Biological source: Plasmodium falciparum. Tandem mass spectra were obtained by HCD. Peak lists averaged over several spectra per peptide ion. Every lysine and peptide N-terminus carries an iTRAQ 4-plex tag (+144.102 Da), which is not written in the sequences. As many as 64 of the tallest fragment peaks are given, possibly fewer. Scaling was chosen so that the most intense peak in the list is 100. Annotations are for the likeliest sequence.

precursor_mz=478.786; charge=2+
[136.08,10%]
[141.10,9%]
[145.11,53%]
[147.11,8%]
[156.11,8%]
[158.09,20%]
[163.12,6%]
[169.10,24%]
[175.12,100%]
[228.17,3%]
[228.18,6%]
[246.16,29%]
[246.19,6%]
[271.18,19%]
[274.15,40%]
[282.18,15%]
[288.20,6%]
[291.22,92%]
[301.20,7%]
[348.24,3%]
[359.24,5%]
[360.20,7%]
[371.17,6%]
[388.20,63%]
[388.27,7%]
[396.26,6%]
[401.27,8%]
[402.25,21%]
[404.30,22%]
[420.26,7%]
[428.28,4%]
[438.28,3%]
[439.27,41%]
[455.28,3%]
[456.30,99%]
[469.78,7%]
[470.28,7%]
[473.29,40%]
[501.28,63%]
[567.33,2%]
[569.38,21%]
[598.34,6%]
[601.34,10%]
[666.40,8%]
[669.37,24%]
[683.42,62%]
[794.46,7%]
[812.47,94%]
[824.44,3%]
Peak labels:
175.12 y1+
288.20 y2+
359.24 y3+
456.30 y4+
569.38 y5+
683.42 y6+
274.15 b1+
388.20 b2+
501.28 b3+
598.34 b4+
669.37 b5+
158.09 y1-NH3+
271.18 y2-NH3+
438.28 y4-H2O+
439.27 y4-NH3+
666.40 y6-NH3+
371.17 b2-NH3+
246.16 a1+
360.20 a2+
473.29 a3+
469.78 parent-H2O++
141.10 internal-PA-CO
169.10 internal-PA
282.18 internal-IPA
145.11 cleaved tag
470.28 parent-H2O++ M+1
Hits:
1. ENIPAIR (confidence 0.99)
Modifications: only the fixed ones; Elemental formula: C39[13C]3H73N12[15N]O12; Cleavages seen: 6 of 6; Stretches of unproven order: none